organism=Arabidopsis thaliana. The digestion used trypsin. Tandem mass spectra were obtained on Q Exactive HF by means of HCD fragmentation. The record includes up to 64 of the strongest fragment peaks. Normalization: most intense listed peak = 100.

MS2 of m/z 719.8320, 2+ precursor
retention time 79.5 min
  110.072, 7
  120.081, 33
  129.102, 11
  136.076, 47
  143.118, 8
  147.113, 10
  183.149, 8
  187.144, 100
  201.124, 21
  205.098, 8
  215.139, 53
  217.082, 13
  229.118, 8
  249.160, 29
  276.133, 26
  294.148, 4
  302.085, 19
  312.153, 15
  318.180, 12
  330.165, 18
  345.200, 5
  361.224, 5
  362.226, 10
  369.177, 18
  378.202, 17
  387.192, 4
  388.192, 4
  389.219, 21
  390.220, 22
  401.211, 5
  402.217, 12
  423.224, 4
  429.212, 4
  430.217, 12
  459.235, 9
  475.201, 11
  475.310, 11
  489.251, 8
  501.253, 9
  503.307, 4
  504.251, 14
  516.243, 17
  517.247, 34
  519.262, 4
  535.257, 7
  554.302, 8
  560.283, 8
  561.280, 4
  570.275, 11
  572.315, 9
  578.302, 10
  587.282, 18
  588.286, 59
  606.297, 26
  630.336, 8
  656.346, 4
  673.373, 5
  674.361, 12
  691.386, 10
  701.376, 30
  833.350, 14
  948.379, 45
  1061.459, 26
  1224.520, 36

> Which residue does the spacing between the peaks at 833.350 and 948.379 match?
The peaks are 115.029 apart, matching aspartate (D) with residue mass 115.027.

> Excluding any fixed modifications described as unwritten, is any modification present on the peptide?
Yes, the peptide carries carbamidomethylation on C7.

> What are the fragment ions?
- y1 +K, 147.113
- y3 +FE, 423.224
- y6 +SC[+57.0215]Y, 833.350
- y7 +D, 948.379
- y8 +I, 1061.459
- y9 +Y, 1224.520
- b2 +TL, 215.139
- b3 +Y, 378.202
- y1-18, 129.102
- a2, 187.144
- imm. F, 120.081
- imm. Y, 136.076

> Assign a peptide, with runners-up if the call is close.
1. TLYIDSC[+57.0215]YFEK: almost certain

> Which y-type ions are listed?
y1, y3, y6, y7, y8 and y9.

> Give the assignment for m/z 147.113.
m/z: 147.113 | Ion: y1 | Description: the last residue (K), charge 1+

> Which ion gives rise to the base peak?
The ion a2 gives the peak at m/z 187.144; it corresponds to the first 2 residues (TL), charge 1+, minus CO.

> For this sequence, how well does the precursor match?
The deviation from the calculated m/z of 719.8316 is +0.6 ppm.